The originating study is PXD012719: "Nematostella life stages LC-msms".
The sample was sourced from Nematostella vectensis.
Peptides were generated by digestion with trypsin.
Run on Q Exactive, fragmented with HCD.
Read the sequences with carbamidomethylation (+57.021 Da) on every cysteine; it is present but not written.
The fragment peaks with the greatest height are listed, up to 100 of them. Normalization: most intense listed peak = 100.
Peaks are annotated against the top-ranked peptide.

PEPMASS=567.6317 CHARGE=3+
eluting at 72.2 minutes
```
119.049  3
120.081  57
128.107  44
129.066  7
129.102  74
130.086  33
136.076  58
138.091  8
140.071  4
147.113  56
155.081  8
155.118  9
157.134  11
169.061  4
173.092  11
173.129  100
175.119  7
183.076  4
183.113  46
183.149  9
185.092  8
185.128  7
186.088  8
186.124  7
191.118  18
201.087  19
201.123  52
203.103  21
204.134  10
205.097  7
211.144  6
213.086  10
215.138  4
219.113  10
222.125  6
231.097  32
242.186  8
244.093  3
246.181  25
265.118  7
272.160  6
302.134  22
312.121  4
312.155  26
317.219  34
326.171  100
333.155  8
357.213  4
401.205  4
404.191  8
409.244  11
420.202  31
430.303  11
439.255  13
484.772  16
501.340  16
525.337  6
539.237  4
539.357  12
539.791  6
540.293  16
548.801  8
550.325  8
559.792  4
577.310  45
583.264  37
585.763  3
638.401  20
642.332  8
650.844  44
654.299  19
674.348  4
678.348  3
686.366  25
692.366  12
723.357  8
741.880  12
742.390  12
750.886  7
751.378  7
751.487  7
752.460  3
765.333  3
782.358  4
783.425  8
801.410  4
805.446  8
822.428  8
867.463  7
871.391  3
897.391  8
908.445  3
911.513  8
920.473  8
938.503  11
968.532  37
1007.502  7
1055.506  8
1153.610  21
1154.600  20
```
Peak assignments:
y(1) +K 147.113
y(2) +V 246.181
y(3) +A 317.219
y(4) +I 430.303
y(5) +A 501.340
y(6) +H 638.401
y(7) +L 751.487
y(8) +C 911.513
y(9) +G 968.532
y(9)++ 484.772
y(10)++ +Q 548.801
y(11) +G 1153.610
y(11)++ 577.310
y(12)++ +F 650.844
y(13)++ +A 686.366
y(14)++ +E 750.886
y(15)++ +T 801.410
b(2) +VT 201.123
b(4) +EA 401.205
y(1)-H2O 129.102
y(1)-NH3 130.086
y(10)-NH3++ 540.293
y(12)-NH3++ 642.332
y(14)-H2O++ 741.880
b(2)-H2O 183.113
b(3)-H2O 312.155
a(2) 173.129
internal-AI-CO 157.134
internal-EA-CO 173.092
internal-EA-H2O 183.076
internal-AI 185.128
internal-GQ 186.088
internal-AF-CO 191.118
internal-EA 201.087
internal-TE-CO 203.103
internal-FG 205.097
internal-TE-H2O 213.086
internal-AF 219.113
internal-TE 231.097
internal-TEA 302.134
internal-FGQ 333.155
internal-AFGQ 404.191
immonium F 120.081
ID: VTEAFGQGCLHAIAVK, 0.99
Mods: only the fixed ones; Formula: C75H121N21O22S; Theoretical neutral mass: 1699.8716 Da; Precursor error: +1.0 ppm; Bonds covered: 15 of 15; Source protein: Orn/DAP/Arg decarboxylase 2 N-terminal domain-containing protein (NEMVEDRAFT_v1g237274, A7SHW6); Measured neutral mass: 1699.873 Da; Stretches of unproven order: none